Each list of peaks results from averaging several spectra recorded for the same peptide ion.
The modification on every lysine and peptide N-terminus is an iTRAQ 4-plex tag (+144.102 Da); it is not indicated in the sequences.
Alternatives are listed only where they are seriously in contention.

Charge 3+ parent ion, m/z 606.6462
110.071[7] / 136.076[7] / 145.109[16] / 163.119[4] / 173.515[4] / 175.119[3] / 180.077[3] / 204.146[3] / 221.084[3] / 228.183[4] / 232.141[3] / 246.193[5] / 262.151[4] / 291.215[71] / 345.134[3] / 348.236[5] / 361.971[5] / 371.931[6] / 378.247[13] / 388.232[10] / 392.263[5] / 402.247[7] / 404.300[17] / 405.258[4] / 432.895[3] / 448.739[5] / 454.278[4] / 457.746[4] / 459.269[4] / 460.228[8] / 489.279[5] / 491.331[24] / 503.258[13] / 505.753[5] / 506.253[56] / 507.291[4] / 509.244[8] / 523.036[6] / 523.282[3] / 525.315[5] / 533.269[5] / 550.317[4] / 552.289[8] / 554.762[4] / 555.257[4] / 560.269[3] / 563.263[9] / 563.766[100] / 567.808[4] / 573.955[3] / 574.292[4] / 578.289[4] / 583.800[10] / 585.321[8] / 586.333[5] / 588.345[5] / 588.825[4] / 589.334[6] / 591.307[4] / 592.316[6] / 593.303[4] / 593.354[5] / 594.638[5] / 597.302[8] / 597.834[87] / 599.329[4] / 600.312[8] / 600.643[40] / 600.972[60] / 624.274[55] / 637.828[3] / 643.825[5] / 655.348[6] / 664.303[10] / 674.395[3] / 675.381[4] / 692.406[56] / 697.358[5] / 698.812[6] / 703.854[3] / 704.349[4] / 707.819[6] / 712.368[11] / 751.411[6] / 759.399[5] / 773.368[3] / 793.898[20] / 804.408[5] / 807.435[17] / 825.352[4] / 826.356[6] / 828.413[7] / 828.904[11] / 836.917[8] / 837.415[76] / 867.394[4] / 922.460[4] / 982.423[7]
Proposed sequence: SYNDKDDSNSLK (confident)
Molecular formula: C68[13C]9H124N19[15N]3O28; Intensity explained: 65%; Cleavages seen: 10 of 11; Order not shown by the fragments: S8-N9
Ion assignments:
- 136.076: imm Y
- 145.109: cleaved tag
- 204.146: a1
- 232.141: b1
- 291.215: y1
- 388.232: DK internal
- 404.300: y2
- 448.739: b5 2+
- 491.331: y3
- 503.258: DKD internal
- 506.253: b6 2+
- 509.244: b3
- 554.762: b7-H2O 2+
- 555.257: b7-NH3 2+
- 563.766: b7 2+
- 588.345: y4-NH3
- 588.825: y8-H2O 2+
- 589.334: y8-H2O 2+ M+1
- 597.834: y8 2+
- 600.643: prec-H2O 3+
- 600.972: prec-NH3 3+
- 624.274: b4
- 655.348: y9 2+
- 664.303: b9 2+
- 674.395: y5-H2O
- 675.381: y5-NH3
- 692.406: y5
- 698.812: b10-H2O 2+
- 703.854: y10-NH3 2+
- 704.349: y10-NH3 2+ M+1
- 707.819: b10 2+
- 712.368: y10 2+
- 793.898: y11 2+
- 807.435: y6
- 922.460: y7

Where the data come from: Biological source: Plasmodium falciparum. Fragmentation | HCD.